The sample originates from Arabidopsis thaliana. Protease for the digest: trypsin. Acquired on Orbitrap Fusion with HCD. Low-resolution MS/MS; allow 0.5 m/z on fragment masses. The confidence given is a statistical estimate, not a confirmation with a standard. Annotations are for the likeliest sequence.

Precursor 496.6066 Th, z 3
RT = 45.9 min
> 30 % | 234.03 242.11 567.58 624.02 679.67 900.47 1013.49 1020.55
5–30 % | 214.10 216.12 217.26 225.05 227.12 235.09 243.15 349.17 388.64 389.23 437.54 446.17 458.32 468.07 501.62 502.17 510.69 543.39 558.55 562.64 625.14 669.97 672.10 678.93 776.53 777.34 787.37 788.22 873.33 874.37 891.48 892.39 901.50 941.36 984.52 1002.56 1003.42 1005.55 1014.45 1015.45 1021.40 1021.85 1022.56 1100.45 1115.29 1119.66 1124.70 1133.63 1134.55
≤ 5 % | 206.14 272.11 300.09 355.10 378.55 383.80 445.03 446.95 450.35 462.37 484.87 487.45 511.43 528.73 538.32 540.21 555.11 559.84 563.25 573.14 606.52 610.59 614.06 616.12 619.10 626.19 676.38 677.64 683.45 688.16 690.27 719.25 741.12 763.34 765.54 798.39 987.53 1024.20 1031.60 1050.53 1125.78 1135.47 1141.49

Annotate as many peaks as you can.
567.58: y10++ | 234.03: y2 | 624.02: y11++ | 242.11: b2 | 1020.55: y9 | 776.53: y7 | 891.48: y8 | 214.10: a2 | 678.93: y12-H2O++ | 892.39: y8 isotope | 1133.63: y10 | 446.17: y8++ | 216.12: y2-H2O | 510.69: y9++ or b9-H2O++ | 1002.56: y9-H2O | 777.34: y7 isotope | 558.55: y10-H2O++ | 1021.40: y9 isotope | 1003.42: y9-H2O isotope | 349.17: y3 | 563.25: y5

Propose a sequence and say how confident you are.
1. LQILEDGRLTDSK: secure

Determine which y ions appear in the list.
y2, y3, y5, y7, y8, y9, y10 and y11.

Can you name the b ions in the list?
b2.